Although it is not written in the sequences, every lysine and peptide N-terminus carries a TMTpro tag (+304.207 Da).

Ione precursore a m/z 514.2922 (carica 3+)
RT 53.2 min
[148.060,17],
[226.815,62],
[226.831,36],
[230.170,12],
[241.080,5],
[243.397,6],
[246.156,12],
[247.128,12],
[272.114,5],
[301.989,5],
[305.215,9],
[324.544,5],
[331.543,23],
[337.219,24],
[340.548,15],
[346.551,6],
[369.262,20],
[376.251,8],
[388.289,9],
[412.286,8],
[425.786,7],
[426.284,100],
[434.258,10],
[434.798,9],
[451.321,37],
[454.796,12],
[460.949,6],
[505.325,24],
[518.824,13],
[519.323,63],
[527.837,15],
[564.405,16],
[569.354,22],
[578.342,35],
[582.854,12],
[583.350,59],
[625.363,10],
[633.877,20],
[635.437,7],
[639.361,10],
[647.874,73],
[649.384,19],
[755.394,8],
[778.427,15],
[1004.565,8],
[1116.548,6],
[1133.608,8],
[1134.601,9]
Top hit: KNWQEVE [0.98]
Elemental formula: C57[13C]14H111N13[15N]4O20 | Mass error: +0.3 ppm | Stretches of unproven order: none
Fragment annotation: 148.060 y1+ | 247.128 y2+ | 369.262 b1++ | 426.284 b2++ | 519.323 b3++ | 583.350 b4++ | 647.874 b5++ | 639.361 b5-NH3++ | 305.215 tag ion

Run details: Digest: trypsin. Data were collected on Orbitrap Fusion Lumos.